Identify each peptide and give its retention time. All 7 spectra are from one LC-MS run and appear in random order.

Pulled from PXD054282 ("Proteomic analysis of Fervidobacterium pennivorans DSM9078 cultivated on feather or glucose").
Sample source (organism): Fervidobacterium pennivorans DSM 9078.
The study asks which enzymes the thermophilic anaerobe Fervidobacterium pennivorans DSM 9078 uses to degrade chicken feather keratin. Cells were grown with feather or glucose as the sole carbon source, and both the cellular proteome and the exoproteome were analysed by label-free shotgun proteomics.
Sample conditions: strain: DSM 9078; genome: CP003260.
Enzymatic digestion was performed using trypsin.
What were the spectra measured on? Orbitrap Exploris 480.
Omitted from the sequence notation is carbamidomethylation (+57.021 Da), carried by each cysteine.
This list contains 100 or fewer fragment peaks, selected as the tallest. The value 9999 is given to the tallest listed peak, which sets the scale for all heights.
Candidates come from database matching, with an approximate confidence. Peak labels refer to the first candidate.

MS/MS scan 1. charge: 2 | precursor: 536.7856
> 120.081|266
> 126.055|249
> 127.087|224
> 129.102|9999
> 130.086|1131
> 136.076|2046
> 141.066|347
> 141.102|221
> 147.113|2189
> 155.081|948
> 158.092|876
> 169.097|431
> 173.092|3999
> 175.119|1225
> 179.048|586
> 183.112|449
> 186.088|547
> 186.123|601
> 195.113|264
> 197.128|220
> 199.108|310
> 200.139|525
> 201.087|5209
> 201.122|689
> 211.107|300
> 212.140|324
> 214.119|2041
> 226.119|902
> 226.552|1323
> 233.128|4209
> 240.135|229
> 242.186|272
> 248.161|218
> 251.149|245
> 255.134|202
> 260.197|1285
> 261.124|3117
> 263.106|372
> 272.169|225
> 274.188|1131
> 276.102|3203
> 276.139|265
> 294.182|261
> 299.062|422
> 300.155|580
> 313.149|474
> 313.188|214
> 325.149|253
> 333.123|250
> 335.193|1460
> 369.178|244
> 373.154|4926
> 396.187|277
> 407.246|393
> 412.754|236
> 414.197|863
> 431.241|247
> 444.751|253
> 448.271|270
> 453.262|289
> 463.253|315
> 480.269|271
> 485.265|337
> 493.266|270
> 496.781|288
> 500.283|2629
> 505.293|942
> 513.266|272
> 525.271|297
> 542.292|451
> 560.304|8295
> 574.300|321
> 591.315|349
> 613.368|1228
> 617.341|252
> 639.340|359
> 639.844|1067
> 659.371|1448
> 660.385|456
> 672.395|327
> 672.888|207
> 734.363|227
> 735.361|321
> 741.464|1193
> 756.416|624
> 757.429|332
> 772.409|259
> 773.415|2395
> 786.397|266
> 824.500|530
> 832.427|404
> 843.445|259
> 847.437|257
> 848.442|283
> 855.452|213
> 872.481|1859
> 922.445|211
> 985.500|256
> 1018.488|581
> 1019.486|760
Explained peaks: 147.113 y_1, 248.161 y_2, 335.193 y_3, 463.253 y_4, 560.304 y_5, 659.371 y_6, 773.415 y_7, 872.481 y_8, 201.087 b_2, 300.155 b_3, 414.197 b_4, 513.266 b_5, 129.102 y_1-H2O, 130.086 y_1-NH3, 542.292 y_5-H2O, 855.452 y_8-NH3, 396.187 b_4-H2O, 173.092 a_2, 313.149 int. PQS, 313.188 int. VNV
Rank 1: AEVNVPQSTK
Conf.: near certain
Other contenders: none
RT: 21.4 min

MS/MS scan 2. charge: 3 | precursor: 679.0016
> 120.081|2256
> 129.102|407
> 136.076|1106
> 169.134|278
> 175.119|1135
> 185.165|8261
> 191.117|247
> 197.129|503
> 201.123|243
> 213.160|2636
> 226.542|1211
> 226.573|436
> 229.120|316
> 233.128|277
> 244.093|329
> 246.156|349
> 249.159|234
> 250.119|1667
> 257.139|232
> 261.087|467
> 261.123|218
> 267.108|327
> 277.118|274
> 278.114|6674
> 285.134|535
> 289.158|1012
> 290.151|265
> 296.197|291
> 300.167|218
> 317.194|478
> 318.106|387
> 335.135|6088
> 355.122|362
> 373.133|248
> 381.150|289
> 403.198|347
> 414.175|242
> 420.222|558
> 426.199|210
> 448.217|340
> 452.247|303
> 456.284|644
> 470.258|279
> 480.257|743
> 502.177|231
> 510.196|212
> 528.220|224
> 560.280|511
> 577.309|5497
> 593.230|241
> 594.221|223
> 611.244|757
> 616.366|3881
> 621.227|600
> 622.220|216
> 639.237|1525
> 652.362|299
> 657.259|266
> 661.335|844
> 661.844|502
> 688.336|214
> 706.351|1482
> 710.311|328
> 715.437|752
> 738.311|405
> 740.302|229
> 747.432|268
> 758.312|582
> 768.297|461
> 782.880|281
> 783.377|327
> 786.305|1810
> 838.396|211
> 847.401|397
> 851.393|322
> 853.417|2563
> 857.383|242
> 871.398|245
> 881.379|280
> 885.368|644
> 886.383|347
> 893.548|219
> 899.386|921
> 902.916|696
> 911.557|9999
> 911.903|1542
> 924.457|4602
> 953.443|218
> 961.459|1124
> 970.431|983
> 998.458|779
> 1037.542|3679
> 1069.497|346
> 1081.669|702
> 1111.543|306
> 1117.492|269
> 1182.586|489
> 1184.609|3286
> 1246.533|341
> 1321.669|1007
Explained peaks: 175.119 y_1, 246.156 y_2, 317.194 y_3, 480.257 y_4, 577.309 y_5, 289.158 y_5++, 706.351 y_6, 853.417 y_7, 924.457 y_8, 1037.542 y_9, 1184.609 y_10, 1321.669 y_11, 661.335 y_11++, 782.880 y_13++, 847.401 y_14++, 961.459 y_16++, 213.160 b_2, 851.393 b_7, 426.199 b_7++, 998.458 b_8, 1111.543 b_9, 1182.586 b_10, 300.167 y_3-NH3, 560.280 y_5-NH3, 688.336 y_6-H2O, 838.396 y_14-H2O++, 902.916 y_15-H2O++, 185.165 a_2, 201.123 int. VE-CO, 229.120 int. VE, 233.128 int. PY-CO, 244.093 int. EN, 257.139 int. HF-CO, 261.123 int. PY, 267.108 int. EH, 277.118 int. FE, 285.134 int. HF, 355.122 int. EEN-H2O, 373.133 int. EEN, 381.150 int. NEH, 403.198 int. PYAA, 414.175 int. EHF, 502.177 int. EENE, 510.196 int. ENEH, 528.220 int. NEHF, 120.081 imm F, 136.076 imm Y, 783.377 y_13++ iso1
Rank 1: IVEENEHFIAFEPYAAR
Conf.: near certain
Other contenders: none
Another precursor seems to contribute: NYGIPVVPATSIK, 2+, precursor 679.89. Ions: 278.114 b_2, 335.135 b_3, 448.217 b_4, 616.366 y_6, 715.437 y_7, 911.557 y_9, 1081.669 y_11
RT: 67.3 min

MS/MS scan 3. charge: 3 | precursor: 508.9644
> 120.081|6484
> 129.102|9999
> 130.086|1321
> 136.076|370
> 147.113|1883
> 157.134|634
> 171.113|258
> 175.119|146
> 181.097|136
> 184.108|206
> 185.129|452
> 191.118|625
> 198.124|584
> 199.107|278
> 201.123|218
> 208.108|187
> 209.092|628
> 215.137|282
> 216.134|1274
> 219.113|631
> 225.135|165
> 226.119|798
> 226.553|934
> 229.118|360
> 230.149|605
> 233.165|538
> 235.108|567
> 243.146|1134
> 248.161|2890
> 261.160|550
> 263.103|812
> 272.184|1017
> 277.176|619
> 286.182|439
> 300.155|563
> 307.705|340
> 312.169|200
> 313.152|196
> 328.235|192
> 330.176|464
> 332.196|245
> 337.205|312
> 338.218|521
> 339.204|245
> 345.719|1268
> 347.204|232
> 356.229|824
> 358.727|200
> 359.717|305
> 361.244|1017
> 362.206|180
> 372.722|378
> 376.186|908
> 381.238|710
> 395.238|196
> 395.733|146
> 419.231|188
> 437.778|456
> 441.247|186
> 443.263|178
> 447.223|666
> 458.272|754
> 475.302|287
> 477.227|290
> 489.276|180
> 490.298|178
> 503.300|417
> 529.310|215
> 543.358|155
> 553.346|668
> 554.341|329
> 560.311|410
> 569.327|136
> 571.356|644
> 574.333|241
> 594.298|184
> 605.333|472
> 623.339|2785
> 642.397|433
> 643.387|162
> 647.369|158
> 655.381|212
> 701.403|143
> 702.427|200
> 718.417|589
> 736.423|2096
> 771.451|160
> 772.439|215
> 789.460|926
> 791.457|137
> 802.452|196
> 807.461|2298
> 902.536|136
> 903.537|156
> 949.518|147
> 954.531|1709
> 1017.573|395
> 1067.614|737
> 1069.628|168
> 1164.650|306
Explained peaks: 147.113 y_1, 248.161 y_2, 361.244 y_3, 623.339 y_5, 736.423 y_6, 807.461 y_7, 954.531 y_8, 1067.614 y_9, 655.381 y_11++, 216.134 b_2, 330.176 b_3, 458.272 b_4, 571.356 b_5, 286.182 b_5++, 718.417 b_6, 359.717 b_6++, 789.460 b_7, 395.238 b_7++, 902.536 b_8, 1017.573 b_9, 1164.650 b_10, 129.102 y_1-H2O, 130.086 y_1-NH3, 230.149 y_2-H2O, 490.298 y_4-H2O, 605.333 y_5-H2O, 198.124 b_2-H2O, 199.107 b_2-NH3, 313.152 b_3-NH3, 441.247 b_4-NH3, 553.346 b_5-H2O, 277.176 b_5-H2O++, 701.403 b_6-NH3, 771.451 b_7-H2O, 772.439 b_7-NH3, 443.263 b_8-NH3++, 543.358 a_5, 157.134 int. AL-CO, 185.129 int. AL, 191.118 int. FA-CO, 201.123 int. LD-CO, 215.137 int. LT, 219.113 int. FA, 229.118 int. LD, 233.165 int. LF-CO, 235.108 int. DF-CO, 243.146 int. KN, 261.160 int. LF, 263.103 int. DF, 300.155 int. ALD, 332.196 int. LFA, 356.229 int. NKL, 362.206 int. FLT, 376.186 int. LDF, 447.223 int. FALD, 503.300 int. NKLF, 120.081 imm F, 903.537 b_8 iso1
Rank 1: SKNKLFALDFLTK
Conf.: near certain
Other contenders: none
RT: 69.9 min

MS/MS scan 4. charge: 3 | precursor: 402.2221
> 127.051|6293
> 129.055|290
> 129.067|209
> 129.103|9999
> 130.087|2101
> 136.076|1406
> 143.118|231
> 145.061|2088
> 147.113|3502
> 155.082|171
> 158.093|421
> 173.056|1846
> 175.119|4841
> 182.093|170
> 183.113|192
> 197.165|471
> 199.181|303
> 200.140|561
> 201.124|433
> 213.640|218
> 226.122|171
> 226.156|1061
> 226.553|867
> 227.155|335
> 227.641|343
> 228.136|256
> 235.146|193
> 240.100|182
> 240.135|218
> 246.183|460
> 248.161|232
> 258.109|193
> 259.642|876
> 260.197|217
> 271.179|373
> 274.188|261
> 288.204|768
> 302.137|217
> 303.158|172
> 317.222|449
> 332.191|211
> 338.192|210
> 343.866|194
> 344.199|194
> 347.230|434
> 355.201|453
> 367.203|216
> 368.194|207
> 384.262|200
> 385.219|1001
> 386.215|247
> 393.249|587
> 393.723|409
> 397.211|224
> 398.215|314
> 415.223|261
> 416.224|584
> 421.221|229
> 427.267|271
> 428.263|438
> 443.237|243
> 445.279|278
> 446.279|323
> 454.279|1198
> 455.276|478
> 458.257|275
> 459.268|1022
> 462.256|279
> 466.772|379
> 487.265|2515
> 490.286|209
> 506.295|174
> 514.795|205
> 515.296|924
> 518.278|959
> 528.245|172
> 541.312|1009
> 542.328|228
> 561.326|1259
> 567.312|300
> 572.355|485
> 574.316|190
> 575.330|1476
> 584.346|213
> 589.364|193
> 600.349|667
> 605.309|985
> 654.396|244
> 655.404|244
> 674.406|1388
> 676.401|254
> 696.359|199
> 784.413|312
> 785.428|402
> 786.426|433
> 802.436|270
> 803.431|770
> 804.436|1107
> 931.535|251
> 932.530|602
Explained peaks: 175.119 y_1, 274.188 y_2, 421.221 y_3, 518.278 y_4, 259.642 y_4++, 605.309 y_5, 303.158 y_5++, 158.093 b_3++, 416.224 b_4, 487.265 b_5, 600.349 b_6, 454.279 y_4-CH4SO, 227.641 y_4-CH4SO++, 541.312 y_5-CH4SO, 654.396 y_6-CH4SO, 386.215 y_7-H2O++, 398.215 b_4-H2O, 459.268 a_5, 572.355 a_6
Rank 1: RASTAISPM[Oxidation]VR
Conf.: near certain
Other contenders: none
Another precursor seems to contribute: KIVDSIK, 2+, precursor 401.76. Ions: 147.113 y_1, 260.197 y_2, 347.230 y_3, 462.256 y_4, 561.326 y_5, 674.406 y_6
RT: 19.5 min

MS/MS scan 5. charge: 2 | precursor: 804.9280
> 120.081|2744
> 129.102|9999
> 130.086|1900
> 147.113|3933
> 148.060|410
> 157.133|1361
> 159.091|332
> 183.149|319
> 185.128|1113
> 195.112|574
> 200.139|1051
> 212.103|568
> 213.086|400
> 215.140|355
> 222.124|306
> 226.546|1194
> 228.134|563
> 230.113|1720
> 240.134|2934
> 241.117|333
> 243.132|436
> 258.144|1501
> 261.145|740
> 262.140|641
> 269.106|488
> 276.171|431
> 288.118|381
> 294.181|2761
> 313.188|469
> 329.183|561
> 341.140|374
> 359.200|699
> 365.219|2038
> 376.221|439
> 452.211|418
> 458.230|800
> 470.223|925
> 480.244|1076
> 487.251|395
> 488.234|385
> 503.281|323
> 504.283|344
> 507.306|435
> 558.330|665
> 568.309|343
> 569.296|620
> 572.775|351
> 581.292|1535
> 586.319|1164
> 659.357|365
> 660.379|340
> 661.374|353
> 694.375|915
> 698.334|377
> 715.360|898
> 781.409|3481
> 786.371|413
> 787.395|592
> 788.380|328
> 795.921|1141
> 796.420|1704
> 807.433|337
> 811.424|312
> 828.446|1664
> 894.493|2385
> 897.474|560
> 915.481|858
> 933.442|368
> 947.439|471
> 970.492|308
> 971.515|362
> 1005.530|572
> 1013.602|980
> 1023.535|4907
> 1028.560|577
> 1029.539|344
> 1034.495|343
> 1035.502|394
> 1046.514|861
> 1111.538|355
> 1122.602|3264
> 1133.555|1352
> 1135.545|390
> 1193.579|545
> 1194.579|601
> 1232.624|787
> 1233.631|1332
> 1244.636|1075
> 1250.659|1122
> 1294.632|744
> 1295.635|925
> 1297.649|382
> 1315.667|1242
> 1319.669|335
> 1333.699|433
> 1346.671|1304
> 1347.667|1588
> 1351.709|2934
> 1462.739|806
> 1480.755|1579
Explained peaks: 147.113 y_1, 294.181 y_2, 365.219 y_3, 480.244 y_4, 581.292 y_5, 694.375 y_6, 781.409 y_7, 894.493 y_8, 1023.535 y_9, 1122.602 y_10, 1250.659 y_11, 1351.709 y_12, 1480.755 y_13, 258.144 b_2, 487.251 b_4, 586.319 b_5, 715.360 b_6, 828.446 b_7, 915.481 b_8, 1028.560 b_9, 1244.636 b_11, 1315.667 b_12, 1462.739 b_13, 129.102 y_1-H2O, 130.086 y_1-NH3, 276.171 y_2-H2O, 1005.530 y_9-H2O, 1233.631 y_11-NH3, 1333.699 y_12-H2O, 240.134 b_2-H2O, 241.117 b_2-NH3, 470.223 b_4-NH3, 568.309 b_5-H2O, 569.296 b_5-NH3, 698.334 b_6-NH3, 811.424 b_7-NH3, 897.474 b_8-H2O, 795.921 precursor-H2O++, 796.420 precursor-NH3++, 200.139 int. QV-CO, 212.103 int. TQ-H2O, 215.140 int. LT, 228.134 int. QV, 230.113 int. TQ, 243.132 int. EI, 288.118 int. TDA, 329.183 int. TQV, 120.081 imm F
Rank 1: KETQVEISLTDAFK
Conf.: near certain
Other contenders: none
RT: 64.5 min

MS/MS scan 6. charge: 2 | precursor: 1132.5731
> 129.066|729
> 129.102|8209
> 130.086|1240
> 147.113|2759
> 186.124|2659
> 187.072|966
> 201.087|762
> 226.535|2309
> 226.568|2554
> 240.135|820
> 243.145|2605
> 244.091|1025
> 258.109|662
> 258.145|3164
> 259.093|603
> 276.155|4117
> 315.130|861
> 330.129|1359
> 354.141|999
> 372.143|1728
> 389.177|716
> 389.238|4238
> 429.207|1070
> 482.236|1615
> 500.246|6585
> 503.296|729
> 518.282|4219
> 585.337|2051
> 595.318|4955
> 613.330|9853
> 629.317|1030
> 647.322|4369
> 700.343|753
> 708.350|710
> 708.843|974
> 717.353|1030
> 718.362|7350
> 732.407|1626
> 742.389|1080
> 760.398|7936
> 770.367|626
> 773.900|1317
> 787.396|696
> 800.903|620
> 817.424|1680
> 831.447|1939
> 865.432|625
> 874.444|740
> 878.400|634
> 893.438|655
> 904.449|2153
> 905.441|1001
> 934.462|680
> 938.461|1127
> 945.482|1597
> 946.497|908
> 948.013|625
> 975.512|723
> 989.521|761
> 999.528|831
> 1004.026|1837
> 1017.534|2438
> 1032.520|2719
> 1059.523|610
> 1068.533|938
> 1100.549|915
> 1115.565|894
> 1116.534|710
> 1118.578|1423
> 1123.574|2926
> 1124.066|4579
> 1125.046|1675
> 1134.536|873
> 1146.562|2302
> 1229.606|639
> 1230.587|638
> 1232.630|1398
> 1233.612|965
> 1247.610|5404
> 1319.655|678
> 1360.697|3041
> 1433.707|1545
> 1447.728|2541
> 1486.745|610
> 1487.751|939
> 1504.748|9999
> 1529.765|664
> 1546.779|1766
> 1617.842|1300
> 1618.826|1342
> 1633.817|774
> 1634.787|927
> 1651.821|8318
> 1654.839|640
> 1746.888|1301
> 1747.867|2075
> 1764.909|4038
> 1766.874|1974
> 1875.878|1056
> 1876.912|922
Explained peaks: 147.113 y_1, 276.155 y_2, 389.238 y_3, 518.282 y_4, 647.322 y_5, 718.362 y_6, 831.447 y_7, 945.482 y_8, 1032.520 y_9, 1146.562 y_10, 1247.610 y_11, 1360.697 y_12, 1447.728 y_13, 1504.748 y_14, 1651.821 y_15, 1764.909 y_16, 975.512 y_18++, 1004.026 y_19++, 1068.533 y_20++, 129.066 b_2, 258.109 b_3, 315.130 b_4, 500.246 b_6, 613.330 b_7, 760.398 b_8, 817.424 b_9, 904.449 b_10, 1017.534 b_11, 1118.578 b_12, 1232.630 b_13, 1319.655 b_14, 1433.707 b_15, 717.353 b_15++, 1546.779 b_16, 773.900 b_16++, 1617.842 b_17, 1746.888 b_18, 938.461 b_19++, 1059.523 b_21++, 129.102 y_1-H2O, 130.086 y_1-NH3, 258.145 y_2-H2O, 629.317 y_5-H2O, 700.343 y_6-H2O, 1229.606 y_11-H2O, 1230.587 y_11-NH3, 1486.745 y_14-H2O, 1633.817 y_15-H2O, 1634.787 y_15-NH3, 1747.867 y_16-NH3, 874.444 y_16-NH3++, 354.141 b_5-H2O, 482.236 b_6-H2O, 595.318 b_7-H2O, 742.389 b_8-H2O, 999.528 b_11-H2O, 708.350 b_15-H2O++, 708.843 b_15-NH3++, 1529.765 b_16-NH3, 800.903 b_17-NH3++, 865.432 b_18-NH3++, 585.337 a_7, 732.407 a_8, 1123.574 precursor-H2O++, 1124.066 precursor-NH3++, 186.124 int. GK, 187.072 int. GE, 201.087 int. AE, 243.145 int. GGK, 244.091 int. GEG, 259.093 int. EE, 330.129 int. AEE, 429.207 int. NSNI, 1487.751 y_14-H2O iso1
Rank 1: AGEGGKLFGSLTNSNIAEEIEK
Conf.: near certain
Other contenders: none
RT: 74.4 min

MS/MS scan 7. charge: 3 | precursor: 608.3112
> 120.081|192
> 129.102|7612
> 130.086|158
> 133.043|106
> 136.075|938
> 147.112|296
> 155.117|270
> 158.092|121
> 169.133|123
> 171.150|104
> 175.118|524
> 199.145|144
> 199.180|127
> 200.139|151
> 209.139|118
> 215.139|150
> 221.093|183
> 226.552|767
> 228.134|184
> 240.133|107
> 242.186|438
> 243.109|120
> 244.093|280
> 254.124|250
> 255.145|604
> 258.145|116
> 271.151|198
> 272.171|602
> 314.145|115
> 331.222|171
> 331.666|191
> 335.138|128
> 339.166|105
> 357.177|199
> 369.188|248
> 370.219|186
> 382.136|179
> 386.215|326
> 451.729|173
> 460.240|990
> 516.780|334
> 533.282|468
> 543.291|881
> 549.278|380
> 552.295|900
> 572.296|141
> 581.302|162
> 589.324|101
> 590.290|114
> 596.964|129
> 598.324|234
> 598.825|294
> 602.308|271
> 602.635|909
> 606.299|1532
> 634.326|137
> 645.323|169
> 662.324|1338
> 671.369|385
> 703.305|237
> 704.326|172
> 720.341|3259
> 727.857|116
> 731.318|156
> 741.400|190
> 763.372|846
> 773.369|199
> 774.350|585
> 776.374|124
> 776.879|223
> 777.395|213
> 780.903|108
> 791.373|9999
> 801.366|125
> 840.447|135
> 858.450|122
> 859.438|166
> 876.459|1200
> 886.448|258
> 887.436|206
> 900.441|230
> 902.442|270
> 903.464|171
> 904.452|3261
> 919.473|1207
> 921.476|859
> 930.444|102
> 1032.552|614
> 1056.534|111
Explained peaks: 175.118 y_1, 272.171 y_2, 386.215 y_3, 549.278 y_4, 606.299 y_5, 720.341 y_6, 919.473 y_8, 460.240 y_8++, 581.302 y_10++, 271.151 b_2, 370.219 b_3, 533.282 b_4, 662.324 b_5, 331.666 b_5++, 791.373 b_6, 904.452 b_7, 1032.552 b_8, 516.780 b_8++, 552.295 b_9++, 776.374 b_13++, 158.092 y_1-NH3, 255.145 y_2-NH3, 369.188 y_3-NH3, 902.442 y_8-NH3, 451.729 y_8-NH3++, 572.296 y_10-H2O++, 254.124 b_2-NH3, 886.448 b_7-H2O, 543.291 b_9-H2O++, 634.326 a_5, 763.372 a_6, 876.459 a_7, 602.308 precursor-H2O+++, 602.635 precursor-NH3+++, 200.139 int. KA, 221.093 int. GY, 242.186 int. LK, 243.109 int. ANG, 136.075 imm Y, 776.879 b_13++ iso1
Rank 1: NRVYEELKANGYNPR
Conf.: near certain
Other contenders: none
RT: 33.0 min